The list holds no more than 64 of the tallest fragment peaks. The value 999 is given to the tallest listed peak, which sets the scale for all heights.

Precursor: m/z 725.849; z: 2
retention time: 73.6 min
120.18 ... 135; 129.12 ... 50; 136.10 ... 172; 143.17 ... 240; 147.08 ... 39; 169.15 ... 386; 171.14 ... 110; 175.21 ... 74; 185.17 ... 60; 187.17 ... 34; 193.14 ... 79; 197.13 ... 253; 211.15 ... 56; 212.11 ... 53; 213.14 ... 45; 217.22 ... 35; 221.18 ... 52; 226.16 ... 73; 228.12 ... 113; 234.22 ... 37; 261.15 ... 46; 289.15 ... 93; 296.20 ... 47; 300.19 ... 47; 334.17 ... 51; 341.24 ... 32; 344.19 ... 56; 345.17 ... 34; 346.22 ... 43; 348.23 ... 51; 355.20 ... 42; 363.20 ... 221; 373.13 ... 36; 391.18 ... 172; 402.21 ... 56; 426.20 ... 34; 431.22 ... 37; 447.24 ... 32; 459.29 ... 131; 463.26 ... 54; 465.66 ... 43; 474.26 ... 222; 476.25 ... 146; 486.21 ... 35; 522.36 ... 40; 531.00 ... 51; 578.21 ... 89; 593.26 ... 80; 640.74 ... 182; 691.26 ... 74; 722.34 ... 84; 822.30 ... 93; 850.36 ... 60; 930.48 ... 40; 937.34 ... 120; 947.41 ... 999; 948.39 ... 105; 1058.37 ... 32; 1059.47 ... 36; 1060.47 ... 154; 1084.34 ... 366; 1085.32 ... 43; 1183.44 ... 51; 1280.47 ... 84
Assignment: AVPVFDMLN(deam)DNSK
Estimated confidence: 98%
Modifications: deamidation on N9
Elemental formula: C63H99N15O22S
Theoretical neutral mass: 1449.6810 Da
Bonds covered: 11 of 12
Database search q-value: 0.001
Protein's organism: Salmonella phage
Neutral mass: 1449.683 Da
Stretches of unproven order: A1-V2
Fragment matches:
1084.34 y(9)
143.17 a(2)
640.74 y(11)++
120.18 F immonium
937.34 y(8)
171.14 b(2)
822.30 y(7)
578.21 y(5)
1280.47 y(11)
691.26 y(6)
463.26 y(4)
348.23 y(3)
1183.44 y(10)
129.12 y(1)-H2O
1085.32 y(9) 13C
346.22 y(6)++
147.08 y(1)
234.22 y(2)
486.21 a(5)

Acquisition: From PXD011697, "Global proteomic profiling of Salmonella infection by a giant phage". The material is from Salmonella phage SPN3US. The sample: material: cells; medium: M9CA medium with glucose. Digest: trypsin. The mass spectrometer used for acquisition was Orbitrap Fusion Lumos. Fragment m/z values are accurate only to about 0.5.